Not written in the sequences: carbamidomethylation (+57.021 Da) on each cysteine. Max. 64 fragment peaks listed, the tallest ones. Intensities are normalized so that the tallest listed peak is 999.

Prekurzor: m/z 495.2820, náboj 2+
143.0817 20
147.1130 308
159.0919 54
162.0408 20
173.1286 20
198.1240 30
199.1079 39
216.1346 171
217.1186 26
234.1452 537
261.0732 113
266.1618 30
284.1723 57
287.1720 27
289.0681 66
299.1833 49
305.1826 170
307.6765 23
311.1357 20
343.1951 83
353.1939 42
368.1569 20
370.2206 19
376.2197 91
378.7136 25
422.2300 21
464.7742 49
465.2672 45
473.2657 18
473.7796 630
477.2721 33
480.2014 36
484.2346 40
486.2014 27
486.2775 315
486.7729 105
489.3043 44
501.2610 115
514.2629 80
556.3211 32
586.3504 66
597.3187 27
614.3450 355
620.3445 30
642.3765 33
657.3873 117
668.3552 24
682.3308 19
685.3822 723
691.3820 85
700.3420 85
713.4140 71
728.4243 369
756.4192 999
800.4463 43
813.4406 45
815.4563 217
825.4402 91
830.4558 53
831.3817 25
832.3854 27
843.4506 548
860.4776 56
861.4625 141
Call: (carb)-VRAMLAASK (85%); else another sequence or form (15%)
PTMs: carbamylation on the N-terminus
Molecular formula: C41H76N14O12S
Theoretical neutral mass: 988.5488 Da
Mass error: +0.7 ppm
Intensity explained: 75%
Cleavages seen: 8 of 8
Neutral mass: 988.549 Da
Residues the ladder does not order: none
Annotation: 147.11 y1; 234.15 y2; 305.18 y3; 376.22 y4; 489.30 y5; 620.34 y6; 691.38 y7; 143.08 b1; 299.18 b2; 370.22 b3; 501.26 b4; 614.35 b5; 307.68 b5++; 685.38 b6; 343.20 b6++; 756.42 b7; 378.71 b7++; 843.45 b8; 422.23 b8++; 216.13 y2-H2O; 217.12 y2-NH3; 287.17 y3-H2O; 830.46 y8-NH3; 353.19 b3-NH3; 484.23 b4-NH3; 597.32 b5-NH3; 668.36 b6-NH3; 825.44 b8-H2O; 473.27 a4; 586.35 a5; 657.39 a6; 728.42 a7; 815.46 a8; 486.28 prec-H2O++; 486.77 prec-NH3++

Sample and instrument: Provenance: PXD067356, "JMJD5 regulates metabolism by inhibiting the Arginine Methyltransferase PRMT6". The study covers Homo sapiens and Mus musculus. Proteins were subjected to digestion with trypsin. Mass spectrometer: Orbitrap Fusion Lumos. Fragmentation method: HCD.